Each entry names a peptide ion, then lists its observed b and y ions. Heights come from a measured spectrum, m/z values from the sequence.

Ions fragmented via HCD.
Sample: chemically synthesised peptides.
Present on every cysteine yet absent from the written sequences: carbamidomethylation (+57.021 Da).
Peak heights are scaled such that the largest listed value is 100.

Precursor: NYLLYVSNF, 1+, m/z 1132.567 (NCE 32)
391.198|100 "b3"; 278.114|43 "b2"; 504.282|21 "b4"; 667.345|5 "b5"
367.161|3 "y3"; 280.129|3 "y2"; 766.413|1 "b6"; 466.230|1 "y4"
629.293|1 "y5"; 166.086|1 "y1"; 853.445|1 "b7"

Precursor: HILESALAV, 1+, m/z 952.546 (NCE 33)
251.150|100 "b2"; 651.346|64 "b6"; 364.234|37 "b3"; 764.430|36 "b7"
493.277|36 "b4"; 835.467|20 "b8"; 580.309|16 "b5"

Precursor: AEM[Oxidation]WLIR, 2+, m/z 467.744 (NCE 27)
587.366|100 "y4"; 734.402|96 "y5"; 201.087|55 "b2"; 367.705|47 "y5^2+"
288.203|44 "y2"; 401.287|43 "y3"; 175.119|37 "y1"; 348.122|27 "b3"
432.226|12 "y6^2+"; 863.444|7 "y6"; 647.286|7 "b5"; 534.202|5 "b4"
294.187|1 "y4^2+"; 760.370|1 "b6"